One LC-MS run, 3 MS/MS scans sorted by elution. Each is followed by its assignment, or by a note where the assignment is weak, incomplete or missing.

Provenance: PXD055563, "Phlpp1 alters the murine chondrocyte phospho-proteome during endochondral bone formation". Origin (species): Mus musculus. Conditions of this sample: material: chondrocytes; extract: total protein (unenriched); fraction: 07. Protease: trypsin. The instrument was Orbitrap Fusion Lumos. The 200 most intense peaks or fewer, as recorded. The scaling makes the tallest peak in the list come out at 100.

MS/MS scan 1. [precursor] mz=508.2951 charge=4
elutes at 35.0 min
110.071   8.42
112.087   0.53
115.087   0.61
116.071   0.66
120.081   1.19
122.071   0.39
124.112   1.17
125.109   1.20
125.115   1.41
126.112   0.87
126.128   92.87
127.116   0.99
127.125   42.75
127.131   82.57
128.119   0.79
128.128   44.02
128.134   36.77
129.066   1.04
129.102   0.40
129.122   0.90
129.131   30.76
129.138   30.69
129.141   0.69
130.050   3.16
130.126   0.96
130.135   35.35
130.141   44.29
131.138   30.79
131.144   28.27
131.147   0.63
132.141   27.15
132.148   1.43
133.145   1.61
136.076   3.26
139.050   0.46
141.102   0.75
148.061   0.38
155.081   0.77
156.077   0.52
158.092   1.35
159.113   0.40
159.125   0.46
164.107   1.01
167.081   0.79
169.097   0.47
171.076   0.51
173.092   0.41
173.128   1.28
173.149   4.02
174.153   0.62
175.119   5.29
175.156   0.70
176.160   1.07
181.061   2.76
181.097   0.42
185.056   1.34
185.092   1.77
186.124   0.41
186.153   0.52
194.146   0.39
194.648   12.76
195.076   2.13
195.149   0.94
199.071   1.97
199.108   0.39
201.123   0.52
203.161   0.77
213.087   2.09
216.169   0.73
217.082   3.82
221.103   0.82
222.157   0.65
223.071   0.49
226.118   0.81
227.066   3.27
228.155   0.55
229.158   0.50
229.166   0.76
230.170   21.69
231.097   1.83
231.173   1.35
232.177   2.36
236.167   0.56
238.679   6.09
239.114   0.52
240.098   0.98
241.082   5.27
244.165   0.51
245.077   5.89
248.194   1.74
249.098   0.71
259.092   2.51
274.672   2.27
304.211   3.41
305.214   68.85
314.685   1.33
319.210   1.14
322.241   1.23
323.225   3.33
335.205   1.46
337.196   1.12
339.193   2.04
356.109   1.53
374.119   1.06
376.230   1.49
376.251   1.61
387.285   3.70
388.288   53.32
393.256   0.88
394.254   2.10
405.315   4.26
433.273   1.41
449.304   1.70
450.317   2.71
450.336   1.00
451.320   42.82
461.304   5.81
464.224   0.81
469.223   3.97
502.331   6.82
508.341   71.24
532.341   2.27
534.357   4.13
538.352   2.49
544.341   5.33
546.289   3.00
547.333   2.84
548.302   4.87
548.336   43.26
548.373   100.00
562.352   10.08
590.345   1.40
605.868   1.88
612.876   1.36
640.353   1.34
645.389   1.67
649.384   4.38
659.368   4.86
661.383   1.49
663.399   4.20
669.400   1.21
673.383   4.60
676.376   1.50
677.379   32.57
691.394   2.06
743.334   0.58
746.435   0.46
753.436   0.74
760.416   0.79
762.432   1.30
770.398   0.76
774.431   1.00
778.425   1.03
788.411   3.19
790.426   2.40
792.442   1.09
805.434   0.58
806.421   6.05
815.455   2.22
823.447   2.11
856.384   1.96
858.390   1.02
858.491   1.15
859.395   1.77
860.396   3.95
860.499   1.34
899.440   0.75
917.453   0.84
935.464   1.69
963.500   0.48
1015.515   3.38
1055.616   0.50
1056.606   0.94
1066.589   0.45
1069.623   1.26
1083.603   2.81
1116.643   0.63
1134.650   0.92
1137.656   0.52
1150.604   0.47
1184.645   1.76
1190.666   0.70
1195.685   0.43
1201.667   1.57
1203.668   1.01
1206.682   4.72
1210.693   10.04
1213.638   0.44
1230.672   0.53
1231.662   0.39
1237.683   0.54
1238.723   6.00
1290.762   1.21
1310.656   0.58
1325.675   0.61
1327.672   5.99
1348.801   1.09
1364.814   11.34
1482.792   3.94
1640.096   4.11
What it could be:
1. K[TMTpro]DEEK[TMTpro]EDPK[TMTpro] 0.90
2. [TMTpro]-KDEEK[TMTpro]EDPK[TMTpro] 0.05
Positional isomers that this scan does not fully resolve.
Mods: a TMTpro tag on K1, a TMTpro tag on K5 and a TMTpro tag on K9
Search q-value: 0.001
Organism: Mus musculus
Neutral mass: 2029.151 Da
Assignments, assuming the first:
mz,ion
451.320,y1+
548.373,y2+
663.399,y3+
792.442,y4+
612.876,y5++
548.336,b2+
274.672,b2++
677.379,b3+
339.193,b3++
806.421,b4+
1238.723,b5+
1482.792,b7+
790.426,b8++
645.389,y3-H2O+
774.431,y4-H2O+
659.368,b3-H2O+
788.411,b4-H2O+
405.315,a1+
649.384,a3+
778.425,a4+
185.092,internal DP-CO
213.087,internal DP
217.082,internal DE-CO
227.066,internal DE-H2O
231.097,internal EE-CO
241.082,internal EE-H2O
245.077,internal DE
259.092,internal EE
356.109,internal DEE-H2O
374.119,internal DEE
534.357,internal EK[TMTpro]-CO
544.341,internal EK[TMTpro]-H2O
562.352,internal EK[TMTpro]
673.383,internal EEK[TMTpro]-H2O
691.394,internal EEK[TMTpro]
305.214,cleaved tag
126.128,tag reporter
127.125,tag reporter
127.131,tag reporter
128.128,tag reporter
128.134,tag reporter
129.131,tag reporter
129.138,tag reporter
129.141,tag reporter
130.135,tag reporter
130.141,tag reporter
131.138,tag reporter
131.144,tag reporter
131.147,tag reporter
132.141,tag reporter
132.148,tag reporter
133.145,tag reporter

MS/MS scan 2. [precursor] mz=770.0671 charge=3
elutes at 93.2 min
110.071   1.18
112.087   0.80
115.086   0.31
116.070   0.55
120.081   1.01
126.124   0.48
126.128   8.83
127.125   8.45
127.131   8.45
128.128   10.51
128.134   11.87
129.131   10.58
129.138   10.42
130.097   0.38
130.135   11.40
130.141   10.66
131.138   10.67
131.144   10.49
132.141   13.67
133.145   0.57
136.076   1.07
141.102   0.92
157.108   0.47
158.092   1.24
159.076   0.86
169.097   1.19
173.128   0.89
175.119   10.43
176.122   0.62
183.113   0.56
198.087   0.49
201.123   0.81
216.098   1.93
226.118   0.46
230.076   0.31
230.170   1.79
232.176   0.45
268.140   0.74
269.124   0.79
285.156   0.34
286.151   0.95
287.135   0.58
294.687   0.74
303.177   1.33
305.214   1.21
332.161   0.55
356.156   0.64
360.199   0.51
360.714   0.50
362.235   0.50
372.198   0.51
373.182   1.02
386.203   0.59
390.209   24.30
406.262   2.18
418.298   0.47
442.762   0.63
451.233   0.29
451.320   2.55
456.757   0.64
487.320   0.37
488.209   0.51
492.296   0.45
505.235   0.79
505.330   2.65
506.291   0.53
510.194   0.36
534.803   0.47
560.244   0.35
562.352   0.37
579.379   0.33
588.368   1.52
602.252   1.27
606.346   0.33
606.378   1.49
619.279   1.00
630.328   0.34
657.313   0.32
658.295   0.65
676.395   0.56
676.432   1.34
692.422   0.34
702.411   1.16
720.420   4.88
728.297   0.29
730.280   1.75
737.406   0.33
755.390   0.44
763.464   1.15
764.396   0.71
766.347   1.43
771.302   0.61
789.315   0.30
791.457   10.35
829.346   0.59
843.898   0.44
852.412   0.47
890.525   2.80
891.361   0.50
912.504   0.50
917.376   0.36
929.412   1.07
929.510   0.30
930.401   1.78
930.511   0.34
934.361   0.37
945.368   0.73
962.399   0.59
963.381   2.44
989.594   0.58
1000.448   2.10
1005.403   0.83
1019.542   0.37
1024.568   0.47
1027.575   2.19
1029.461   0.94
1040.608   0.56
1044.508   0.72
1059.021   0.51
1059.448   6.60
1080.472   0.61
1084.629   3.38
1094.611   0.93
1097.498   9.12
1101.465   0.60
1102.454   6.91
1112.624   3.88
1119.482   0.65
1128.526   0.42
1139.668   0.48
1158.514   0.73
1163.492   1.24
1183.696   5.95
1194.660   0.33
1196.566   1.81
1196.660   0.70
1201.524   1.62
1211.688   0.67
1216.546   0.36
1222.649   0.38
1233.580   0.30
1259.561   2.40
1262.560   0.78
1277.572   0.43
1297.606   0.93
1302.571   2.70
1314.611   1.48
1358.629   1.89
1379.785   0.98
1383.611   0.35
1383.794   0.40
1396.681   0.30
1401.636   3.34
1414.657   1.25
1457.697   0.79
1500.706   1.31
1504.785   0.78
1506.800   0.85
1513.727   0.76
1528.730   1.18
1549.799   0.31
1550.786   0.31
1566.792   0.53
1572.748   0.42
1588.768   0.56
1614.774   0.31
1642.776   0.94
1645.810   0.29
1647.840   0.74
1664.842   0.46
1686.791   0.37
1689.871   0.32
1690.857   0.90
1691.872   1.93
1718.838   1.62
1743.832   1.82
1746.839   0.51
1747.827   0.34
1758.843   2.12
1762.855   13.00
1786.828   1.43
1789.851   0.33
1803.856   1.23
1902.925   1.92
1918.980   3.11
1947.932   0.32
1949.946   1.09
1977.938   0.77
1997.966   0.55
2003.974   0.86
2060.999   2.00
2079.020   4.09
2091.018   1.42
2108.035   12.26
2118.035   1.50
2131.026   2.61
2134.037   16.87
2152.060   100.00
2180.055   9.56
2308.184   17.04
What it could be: no reliable match
Neutral mass: 2307.179 Da

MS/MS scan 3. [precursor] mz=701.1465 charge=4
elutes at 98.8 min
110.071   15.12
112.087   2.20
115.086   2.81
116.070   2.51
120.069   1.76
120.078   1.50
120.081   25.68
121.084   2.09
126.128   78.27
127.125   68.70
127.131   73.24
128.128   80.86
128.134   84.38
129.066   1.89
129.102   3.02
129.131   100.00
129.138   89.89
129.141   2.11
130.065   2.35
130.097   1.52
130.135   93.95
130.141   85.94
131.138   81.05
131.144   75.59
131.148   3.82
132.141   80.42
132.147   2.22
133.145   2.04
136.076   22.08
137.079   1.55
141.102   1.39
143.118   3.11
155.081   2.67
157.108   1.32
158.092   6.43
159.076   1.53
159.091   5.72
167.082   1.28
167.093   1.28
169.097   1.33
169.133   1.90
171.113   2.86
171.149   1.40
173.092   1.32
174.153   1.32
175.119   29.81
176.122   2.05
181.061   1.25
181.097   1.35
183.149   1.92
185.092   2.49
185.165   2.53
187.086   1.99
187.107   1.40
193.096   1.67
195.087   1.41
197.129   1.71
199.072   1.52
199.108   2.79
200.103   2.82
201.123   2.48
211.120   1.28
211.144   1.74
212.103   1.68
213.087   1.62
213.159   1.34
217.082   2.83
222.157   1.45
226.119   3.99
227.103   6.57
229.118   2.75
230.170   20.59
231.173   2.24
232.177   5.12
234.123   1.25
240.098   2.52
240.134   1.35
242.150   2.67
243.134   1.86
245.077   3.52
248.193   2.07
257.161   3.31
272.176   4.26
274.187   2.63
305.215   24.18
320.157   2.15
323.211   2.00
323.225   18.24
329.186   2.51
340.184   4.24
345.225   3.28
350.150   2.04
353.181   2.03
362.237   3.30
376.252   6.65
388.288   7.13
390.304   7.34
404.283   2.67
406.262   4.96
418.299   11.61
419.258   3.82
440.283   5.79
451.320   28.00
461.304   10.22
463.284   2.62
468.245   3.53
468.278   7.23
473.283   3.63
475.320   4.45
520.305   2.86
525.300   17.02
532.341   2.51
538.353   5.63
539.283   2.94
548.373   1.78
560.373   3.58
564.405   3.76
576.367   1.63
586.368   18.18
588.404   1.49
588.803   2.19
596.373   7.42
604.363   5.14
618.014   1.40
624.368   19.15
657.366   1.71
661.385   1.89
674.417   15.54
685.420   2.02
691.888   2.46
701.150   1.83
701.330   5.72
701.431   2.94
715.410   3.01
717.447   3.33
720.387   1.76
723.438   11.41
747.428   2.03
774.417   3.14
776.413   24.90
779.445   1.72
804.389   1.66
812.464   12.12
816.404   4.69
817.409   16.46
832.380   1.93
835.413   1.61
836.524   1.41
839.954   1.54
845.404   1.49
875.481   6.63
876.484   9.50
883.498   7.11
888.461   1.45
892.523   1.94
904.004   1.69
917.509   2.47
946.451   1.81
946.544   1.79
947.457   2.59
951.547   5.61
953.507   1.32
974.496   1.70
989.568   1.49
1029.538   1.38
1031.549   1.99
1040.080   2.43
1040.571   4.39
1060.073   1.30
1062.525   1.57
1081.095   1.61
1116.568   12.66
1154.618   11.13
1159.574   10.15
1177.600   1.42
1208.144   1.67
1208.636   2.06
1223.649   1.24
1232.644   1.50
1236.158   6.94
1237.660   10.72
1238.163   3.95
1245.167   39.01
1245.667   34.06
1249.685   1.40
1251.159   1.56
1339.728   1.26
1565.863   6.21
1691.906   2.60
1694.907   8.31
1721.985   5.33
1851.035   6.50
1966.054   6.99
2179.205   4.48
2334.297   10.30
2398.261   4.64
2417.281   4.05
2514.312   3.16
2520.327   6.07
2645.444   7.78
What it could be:
1. [TMTpro]-YGVVLDEIK[TMTpro]PSSAPELQAVR + a sodium ion in place of a proton (+21.982 Da) (site open) 0.90
Organism: Mus musculus
Neutral mass: 2800.557 Da
Assignments:
mz,ion
175.119,y1+
274.187,y2+
345.225,y3+
473.283,y4+
586.368,y5+
715.410,y6+
812.464,y7+
883.498,y8+
1154.618,y11+
1851.035,y14+
1966.054,y15+
1040.080,y16++
2334.297,y19+
468.278,b1+
525.300,b2+
624.368,b3+
723.438,b4+
836.524,b5+
951.547,b6+
157.108,y1-H2O+
158.092,y1-NH3+
257.161,y2-NH3+
953.507,y9-NH3+
917.509,y14-NH3++
1081.095,y17-NH3++
440.283,a1+
596.373,a3+
701.150,p++++
468.245,internal PELQ
539.283,internal PELQA
112.087,immonium R-NH3
136.076,immonium Y
305.215,cleaved tag
126.128,tag reporter
127.125,tag reporter
127.131,tag reporter
128.128,tag reporter
128.134,tag reporter
129.131,tag reporter
129.138,tag reporter
129.141,tag reporter
130.135,tag reporter
130.141,tag reporter
131.138,tag reporter
131.144,tag reporter
131.148,tag reporter
132.141,tag reporter
132.147,tag reporter
133.145,tag reporter
137.079,immonium Y isotope
176.122,y1+ isotope